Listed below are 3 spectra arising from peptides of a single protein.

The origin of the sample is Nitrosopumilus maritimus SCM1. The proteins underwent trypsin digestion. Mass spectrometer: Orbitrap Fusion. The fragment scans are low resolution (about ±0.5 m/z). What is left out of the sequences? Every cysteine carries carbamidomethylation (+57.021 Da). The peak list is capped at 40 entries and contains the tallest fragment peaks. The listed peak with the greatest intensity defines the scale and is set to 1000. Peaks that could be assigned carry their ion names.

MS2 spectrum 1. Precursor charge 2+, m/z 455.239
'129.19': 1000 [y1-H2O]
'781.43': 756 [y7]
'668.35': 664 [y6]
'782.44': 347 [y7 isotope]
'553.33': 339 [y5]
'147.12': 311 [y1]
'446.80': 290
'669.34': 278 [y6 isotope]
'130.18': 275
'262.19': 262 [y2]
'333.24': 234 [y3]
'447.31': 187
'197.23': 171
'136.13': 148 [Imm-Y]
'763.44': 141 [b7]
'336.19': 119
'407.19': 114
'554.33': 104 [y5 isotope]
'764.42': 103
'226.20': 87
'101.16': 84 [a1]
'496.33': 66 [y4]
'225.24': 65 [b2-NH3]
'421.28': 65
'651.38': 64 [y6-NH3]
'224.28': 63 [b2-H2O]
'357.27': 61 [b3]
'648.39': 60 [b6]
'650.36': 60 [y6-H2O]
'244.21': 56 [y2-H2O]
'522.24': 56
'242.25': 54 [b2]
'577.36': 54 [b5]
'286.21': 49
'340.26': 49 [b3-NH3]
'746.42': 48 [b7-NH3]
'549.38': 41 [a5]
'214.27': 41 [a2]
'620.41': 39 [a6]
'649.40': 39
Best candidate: KLDGYADK
Assignment confidence: 0.99

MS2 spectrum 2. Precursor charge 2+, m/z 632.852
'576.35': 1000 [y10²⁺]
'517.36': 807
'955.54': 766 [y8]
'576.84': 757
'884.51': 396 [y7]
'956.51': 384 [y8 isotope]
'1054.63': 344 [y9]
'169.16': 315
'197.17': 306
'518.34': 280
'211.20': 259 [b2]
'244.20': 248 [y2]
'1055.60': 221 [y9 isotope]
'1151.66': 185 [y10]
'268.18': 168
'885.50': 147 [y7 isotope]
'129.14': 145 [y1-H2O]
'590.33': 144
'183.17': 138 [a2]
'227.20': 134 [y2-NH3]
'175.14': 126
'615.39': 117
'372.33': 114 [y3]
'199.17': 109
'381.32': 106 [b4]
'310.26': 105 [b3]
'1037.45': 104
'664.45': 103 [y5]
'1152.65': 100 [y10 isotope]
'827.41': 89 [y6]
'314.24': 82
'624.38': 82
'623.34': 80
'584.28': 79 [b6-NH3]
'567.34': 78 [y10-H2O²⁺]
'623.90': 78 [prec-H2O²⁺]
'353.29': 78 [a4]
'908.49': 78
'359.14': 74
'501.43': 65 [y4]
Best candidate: IPVAGYYEKPK
Assignment confidence: 0.99

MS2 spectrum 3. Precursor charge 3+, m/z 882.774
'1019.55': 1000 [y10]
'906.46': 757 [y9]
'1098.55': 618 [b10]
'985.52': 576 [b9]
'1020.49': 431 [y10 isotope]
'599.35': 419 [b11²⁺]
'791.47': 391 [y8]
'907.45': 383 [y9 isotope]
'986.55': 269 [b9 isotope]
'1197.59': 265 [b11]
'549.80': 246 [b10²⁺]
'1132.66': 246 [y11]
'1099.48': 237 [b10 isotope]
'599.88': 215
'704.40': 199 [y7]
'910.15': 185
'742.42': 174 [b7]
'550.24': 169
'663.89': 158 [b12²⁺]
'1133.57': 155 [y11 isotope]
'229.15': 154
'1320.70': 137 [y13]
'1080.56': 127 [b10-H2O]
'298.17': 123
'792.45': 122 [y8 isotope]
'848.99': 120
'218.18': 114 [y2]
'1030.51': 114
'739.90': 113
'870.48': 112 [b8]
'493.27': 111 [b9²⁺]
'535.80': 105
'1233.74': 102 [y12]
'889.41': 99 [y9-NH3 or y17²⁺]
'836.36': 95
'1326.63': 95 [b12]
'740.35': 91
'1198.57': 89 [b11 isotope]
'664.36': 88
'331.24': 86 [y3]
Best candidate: SPTVEDIQDIVESTLIDSGNSDIAK
Assignment confidence: 0.98

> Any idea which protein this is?
Vitamin B12-dependent ribonucleotide reductase (Nmar_1627, A9A645).

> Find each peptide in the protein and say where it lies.
SPTVEDIQDIVESTLIDSGNSDIAK (68-92), KLDGYADK (242-249), IPVAGYYEKPK (606-616).

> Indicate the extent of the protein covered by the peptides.
Covered: 44 of 884 residues = 5%.